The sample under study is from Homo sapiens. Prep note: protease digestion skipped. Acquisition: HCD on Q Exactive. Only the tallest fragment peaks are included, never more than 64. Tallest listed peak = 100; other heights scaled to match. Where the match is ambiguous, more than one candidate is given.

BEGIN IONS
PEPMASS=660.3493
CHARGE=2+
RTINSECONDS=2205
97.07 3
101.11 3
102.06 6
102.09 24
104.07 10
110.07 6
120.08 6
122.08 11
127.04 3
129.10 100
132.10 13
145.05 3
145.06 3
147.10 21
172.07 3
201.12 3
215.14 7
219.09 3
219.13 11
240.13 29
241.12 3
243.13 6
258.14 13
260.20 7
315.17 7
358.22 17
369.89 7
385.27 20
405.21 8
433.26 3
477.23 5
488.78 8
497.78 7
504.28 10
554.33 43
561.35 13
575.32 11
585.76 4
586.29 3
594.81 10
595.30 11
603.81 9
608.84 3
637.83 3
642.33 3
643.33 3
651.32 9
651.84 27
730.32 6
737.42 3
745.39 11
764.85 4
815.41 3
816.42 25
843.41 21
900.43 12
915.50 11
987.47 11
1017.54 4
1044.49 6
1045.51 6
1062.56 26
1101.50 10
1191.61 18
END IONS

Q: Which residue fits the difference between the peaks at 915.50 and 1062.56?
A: The difference is 147.06, which corresponds to phenylalanine (F), residue mass 147.07.

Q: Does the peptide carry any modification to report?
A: The answer is no.

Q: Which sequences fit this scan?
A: KEFVAKEGQGNL
Estimated probability: 99%
Not ruled out: none

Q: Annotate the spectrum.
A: 132.10 y1; 745.39 y7; 816.42 y8; 915.50 y9; 1062.56 y10; 1191.61 y11; 258.14 b2; 405.21 b3; 504.28 b4; 575.32 b5; 1017.54 b9; 594.81 b11²⁺; 240.13 b2-H2O; 241.12 b2-NH3; 586.29 b11-NH3²⁺; 101.11 a1; 651.84 parent-NH3²⁺; 315.17 int KEG; 102.06 imm. E; 120.08 imm. F

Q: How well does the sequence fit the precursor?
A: We calculate m/z 660.3513, so the error is -3.1 ppm.

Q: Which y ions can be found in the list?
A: y1, y7, y8, y9, y10 and y11.

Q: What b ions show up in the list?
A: b2, b3, b4, b5, b9 and b11.

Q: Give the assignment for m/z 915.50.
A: m/z 915.50 corresponds to y9, i.e. the last 9 residues (VAKEGQGNL), charge 1+.